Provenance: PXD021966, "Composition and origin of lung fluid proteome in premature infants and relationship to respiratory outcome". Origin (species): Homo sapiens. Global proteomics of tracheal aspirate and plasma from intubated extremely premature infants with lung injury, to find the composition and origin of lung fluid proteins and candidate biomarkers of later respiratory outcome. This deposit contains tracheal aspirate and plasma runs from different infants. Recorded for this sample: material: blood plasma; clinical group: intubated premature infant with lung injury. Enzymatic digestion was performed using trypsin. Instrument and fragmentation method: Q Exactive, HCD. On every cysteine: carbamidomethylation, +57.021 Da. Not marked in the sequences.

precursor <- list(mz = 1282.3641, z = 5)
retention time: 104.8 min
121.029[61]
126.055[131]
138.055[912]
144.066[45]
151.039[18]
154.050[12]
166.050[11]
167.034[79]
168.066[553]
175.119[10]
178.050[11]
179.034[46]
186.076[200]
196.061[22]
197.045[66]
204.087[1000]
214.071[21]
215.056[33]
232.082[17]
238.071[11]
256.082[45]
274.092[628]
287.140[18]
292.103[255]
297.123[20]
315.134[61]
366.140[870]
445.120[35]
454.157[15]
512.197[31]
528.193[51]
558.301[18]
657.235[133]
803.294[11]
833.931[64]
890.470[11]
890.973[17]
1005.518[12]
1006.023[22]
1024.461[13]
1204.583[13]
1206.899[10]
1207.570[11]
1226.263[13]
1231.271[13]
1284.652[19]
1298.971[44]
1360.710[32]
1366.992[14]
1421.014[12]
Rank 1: unassigned
Observed mass: 6406.784 Da